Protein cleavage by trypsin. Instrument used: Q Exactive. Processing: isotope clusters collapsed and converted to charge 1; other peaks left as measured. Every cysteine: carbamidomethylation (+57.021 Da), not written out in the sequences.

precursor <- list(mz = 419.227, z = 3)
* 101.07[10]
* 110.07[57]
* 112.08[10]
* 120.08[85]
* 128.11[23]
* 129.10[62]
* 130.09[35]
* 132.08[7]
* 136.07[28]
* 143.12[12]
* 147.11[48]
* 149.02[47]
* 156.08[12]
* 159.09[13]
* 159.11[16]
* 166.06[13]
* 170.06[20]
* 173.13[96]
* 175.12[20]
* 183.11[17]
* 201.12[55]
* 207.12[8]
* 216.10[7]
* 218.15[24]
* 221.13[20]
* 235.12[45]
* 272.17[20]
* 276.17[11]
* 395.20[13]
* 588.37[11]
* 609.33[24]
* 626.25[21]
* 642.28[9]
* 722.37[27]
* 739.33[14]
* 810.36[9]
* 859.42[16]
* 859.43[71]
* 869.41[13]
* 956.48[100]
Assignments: 110.07 is Imm-H, 120.08 is Imm-F, 129.10 is y(1)-H2O, 130.09 is y(1)-NH3, 147.11 is y(1), 173.13 is a(2), 183.11 is b(2)-H2O, 201.12 is b(2), 207.12 is internal-PH-CO, 218.15 is y(2), 235.12 is internal-PH, 626.25 is internal-PHEDF, 722.37 is y(6), 739.33 is internal-PHEDFI, 859.43 is y(7), 956.48 is y(8)
Suggested sequence: VTVPHEDFIAK 70% or VTVPHEDFLAK 25%
The I/L forms fit the peaks equally well.